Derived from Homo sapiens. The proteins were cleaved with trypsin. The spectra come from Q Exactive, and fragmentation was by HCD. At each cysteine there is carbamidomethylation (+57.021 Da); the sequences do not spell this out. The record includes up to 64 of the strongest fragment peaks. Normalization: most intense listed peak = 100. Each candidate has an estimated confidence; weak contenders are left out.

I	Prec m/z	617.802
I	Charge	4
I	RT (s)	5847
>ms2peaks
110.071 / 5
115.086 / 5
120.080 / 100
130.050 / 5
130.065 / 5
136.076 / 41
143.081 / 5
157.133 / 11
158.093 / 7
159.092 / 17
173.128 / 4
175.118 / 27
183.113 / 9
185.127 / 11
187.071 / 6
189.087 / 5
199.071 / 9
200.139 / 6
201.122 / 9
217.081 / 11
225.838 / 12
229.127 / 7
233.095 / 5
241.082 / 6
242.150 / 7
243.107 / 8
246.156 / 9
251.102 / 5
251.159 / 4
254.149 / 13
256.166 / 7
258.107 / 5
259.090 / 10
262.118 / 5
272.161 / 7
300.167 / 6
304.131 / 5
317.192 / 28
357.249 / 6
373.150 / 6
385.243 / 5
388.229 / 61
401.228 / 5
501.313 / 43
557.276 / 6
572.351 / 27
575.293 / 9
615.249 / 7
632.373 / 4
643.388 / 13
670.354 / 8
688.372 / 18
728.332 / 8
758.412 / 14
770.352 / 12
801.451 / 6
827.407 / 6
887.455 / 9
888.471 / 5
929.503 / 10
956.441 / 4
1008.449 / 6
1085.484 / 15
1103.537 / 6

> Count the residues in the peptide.
Residues: 24.

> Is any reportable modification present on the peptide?
Modifications to report: none.

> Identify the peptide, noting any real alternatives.
LSAITMALQYGSESEEDAALAAAR [99%]

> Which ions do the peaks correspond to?
388.229 y4 | 501.313 y5 | 136.076 immonium Y | 317.192 y3 | 572.351 y6 | 175.118 y1 | 688.372 b7 | 758.412 y8 | 254.149 b3-H2O | 643.388 y7 | 770.352 y15^2 | 157.133 int. AI-CO | 217.081 int. SE | 185.127 int. AI | 929.503 b9 | 259.090 int. EE | 246.156 y2 | 887.455 y9 | 201.122 b2 | 199.071 int. SE-H2O | 183.113 b2-H2O | 670.354 b7-H2O | 229.127 y2-NH3 | 256.166 int. AAL | 272.161 b3 | 158.093 y1-NH3 | 242.150 int. LQ | 300.167 y3-NH3 | 241.082 int. EE-H2O | 1103.537 y11 | 187.071 int. DA | 801.451 b8 | 357.249 a4 | 385.243 b4 | 304.131 int. TMA | 189.087 int. SE-CO | 143.081 int. AA | 258.107 int. DAA | 115.086 int. AA-CO | 233.095 int. TM | 173.128 a2 | 251.159 y5^2

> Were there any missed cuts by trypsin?
No, none.